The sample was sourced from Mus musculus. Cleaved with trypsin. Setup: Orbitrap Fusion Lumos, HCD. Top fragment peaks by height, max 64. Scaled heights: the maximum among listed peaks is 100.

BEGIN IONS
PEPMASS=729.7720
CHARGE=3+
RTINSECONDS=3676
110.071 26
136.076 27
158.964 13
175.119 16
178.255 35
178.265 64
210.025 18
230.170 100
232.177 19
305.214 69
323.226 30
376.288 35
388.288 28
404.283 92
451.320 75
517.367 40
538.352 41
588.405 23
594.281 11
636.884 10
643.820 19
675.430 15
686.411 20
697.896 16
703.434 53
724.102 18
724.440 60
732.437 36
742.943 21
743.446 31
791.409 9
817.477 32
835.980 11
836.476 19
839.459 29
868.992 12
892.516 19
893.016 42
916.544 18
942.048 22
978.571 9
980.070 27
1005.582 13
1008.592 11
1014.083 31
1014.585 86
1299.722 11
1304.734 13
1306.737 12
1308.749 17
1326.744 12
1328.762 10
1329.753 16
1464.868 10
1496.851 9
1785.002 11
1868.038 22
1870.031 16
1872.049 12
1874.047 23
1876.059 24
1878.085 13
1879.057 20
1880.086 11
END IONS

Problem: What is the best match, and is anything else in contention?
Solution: [+304.2071]-VIADNVK[+304.2071]DWSK[+304.2071]
Conf.: confident, 99%

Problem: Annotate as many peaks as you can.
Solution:
451.320	y1
538.352	y2
724.440	y3
839.459	y4
742.943	y7++
835.980	y9++
892.516	y10++
404.283	b1
517.367	b2
588.405	b3
703.434	b4
817.477	b5
916.544	b6
732.437	b8++
868.992	b10++
376.288	a1
724.102	precursor-NH3+++
305.214	intact tag
743.446	y7++ isotope
836.476	y9++ isotope

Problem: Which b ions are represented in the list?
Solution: b1, b2, b3, b4, b5, b6, b8 and b10.